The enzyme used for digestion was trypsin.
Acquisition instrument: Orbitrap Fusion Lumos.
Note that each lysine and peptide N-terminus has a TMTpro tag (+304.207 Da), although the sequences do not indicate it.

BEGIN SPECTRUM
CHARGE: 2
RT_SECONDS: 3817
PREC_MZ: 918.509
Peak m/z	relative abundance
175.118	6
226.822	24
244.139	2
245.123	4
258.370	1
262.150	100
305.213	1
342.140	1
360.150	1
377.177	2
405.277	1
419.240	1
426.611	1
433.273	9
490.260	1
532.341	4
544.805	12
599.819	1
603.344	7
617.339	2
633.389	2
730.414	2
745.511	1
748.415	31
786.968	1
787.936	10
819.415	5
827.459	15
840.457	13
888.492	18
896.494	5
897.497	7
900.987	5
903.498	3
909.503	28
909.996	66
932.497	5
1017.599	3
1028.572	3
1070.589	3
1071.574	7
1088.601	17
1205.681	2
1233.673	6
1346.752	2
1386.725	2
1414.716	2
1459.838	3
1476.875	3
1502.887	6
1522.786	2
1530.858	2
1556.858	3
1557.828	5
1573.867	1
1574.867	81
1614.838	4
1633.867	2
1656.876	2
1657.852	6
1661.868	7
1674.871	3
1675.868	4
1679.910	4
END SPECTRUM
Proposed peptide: QVTDLRSELLDSR 0.99
Modifications: only the fixed ones; Molecular formula: C71[13C]7H135N21[15N]2O27; Backbone bonds with an ion: 10 of 12; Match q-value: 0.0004; Precursor neutral mass: 1835.003 Da; Order not shown by the fragments: L5-R6, S7-E8
Fragment assignments: 262.150: y2+, 1574.867: b11+, 909.996: precursor-NH3++, 748.415: b4+, 909.503: precursor-H2O++, 1088.601: y9+, 544.805: y9++, 787.936: b11++, 433.273: b1+, 603.344: y5+, 1071.574: y9-NH3+, 175.118: y1+, 1233.673: b8+, 819.415: y7+, 1557.828: b11-NH3+, 245.123: y2-NH3+, 532.341: b2+, 1017.599: b6+, 1070.589: y9-H2O+, 1459.838: b10+, 1556.858: b11-H2O+, 1386.725: y12-NH3+, 1205.681: a8+, 377.177: y3+, 244.139: y2-H2O+, 633.389: b3+, 1346.752: b9+, 617.339: b8++, 490.260: y4+, 405.277: a1+, 305.213: whole tag, 360.150: y3-NH3+